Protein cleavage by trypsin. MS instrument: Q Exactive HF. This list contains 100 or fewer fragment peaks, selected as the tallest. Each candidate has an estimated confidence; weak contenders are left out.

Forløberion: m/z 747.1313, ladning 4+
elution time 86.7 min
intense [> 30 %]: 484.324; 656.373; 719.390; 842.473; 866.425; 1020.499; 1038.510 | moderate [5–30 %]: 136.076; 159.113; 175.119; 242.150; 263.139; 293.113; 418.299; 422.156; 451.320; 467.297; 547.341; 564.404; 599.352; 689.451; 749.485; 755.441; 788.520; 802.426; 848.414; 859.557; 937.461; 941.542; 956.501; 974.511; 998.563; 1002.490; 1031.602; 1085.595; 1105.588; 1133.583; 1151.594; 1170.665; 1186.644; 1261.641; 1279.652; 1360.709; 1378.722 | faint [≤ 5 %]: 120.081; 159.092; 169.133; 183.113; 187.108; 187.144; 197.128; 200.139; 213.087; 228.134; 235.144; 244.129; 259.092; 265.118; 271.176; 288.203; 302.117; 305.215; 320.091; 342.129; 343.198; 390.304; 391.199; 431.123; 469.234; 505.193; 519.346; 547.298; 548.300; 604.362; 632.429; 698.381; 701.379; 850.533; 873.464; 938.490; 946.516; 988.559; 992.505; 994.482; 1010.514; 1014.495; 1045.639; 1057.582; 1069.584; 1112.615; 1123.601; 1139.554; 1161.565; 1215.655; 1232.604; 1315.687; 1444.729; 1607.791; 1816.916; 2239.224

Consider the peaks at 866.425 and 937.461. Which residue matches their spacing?
The residue matching the gap of 71.036 is alanine (A), residue mass 71.037.

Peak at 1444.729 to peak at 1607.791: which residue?
Observed difference: 163.062. Matching residue: tyrosine (Y). Residue mass: 163.063.

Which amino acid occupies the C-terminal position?
That is arginine (R).

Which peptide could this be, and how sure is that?
[TMTpro]-LEGDM[Oxidation]ATIQVYEETSGVSVGDPVLR (99%)

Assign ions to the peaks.
484.324 (y4), 842.473 (y8), 1020.499 (b7-H2O), 656.373 (y6), 719.390 (b4), 866.425 (b5), 1038.510 (b7), 1133.583 (b8-H2O), 1378.722 (b10), 755.441 (y7), 1151.594 (b8), 418.299 (b1), 937.461 (b6), 998.563 (y10), 136.076 (Y immonium), 1085.595 (y11), 1261.641 (b9-H2O), 547.341 (b2), 1279.652 (b9), 263.139 (int(VY)), 1360.709 (b10-H2O), 159.113 (int(VS-CO)), 175.119 (y1), 293.113 (int(YE)), 974.511 (y18++), 1186.644 (y12), 941.542 (y9), 242.150 (int(IQ)), 848.414 (b5-H2O), 599.352 (y5), 422.156 (int(YEE)), 467.297 (y4-NH3), 802.426 (b5-CH4SO), 1215.655 (b9-CH4SO), 873.464 (b6-CH4SO), 1315.687 (y13), 604.362 (b3), 187.108 (int(VS)), 200.139 (int(QV-CO)), 1607.791 (y15), 259.092 (int(EE)), 265.118 (int(YE-CO)), 228.134 (int(QV)), 320.091 (int(GDM[Oxidation])), 1010.514 (a7), 701.379 (b4-H2O), 1444.729 (y14), 197.128 (int(PV)), 305.215 (intact tag), 390.304 (a1), 343.198 (int(TIQ)), 271.176 (y2-NH3), 169.133 (int(PV-CO)), 519.346 (a2), 1816.916 (y17-H2O), 391.199 (int(QVY)), 235.144 (int(VY-CO)), 288.203 (y2), 213.087 (int(DP)), 1123.601 (a8), 244.129 (int(SGV))

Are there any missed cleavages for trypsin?
None.

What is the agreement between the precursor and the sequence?
The m/z should be 747.1316 in theory, so the error is -0.4 ppm.

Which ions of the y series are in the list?
y1, y2, y4, y5, y6, y7, y8, y9, y10, y11, y12, y13, y14, y15 and y18.

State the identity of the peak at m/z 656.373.
m/z 656.373 corresponds to y6, i.e. the last 6 residues (GDPVLR), charge 1+.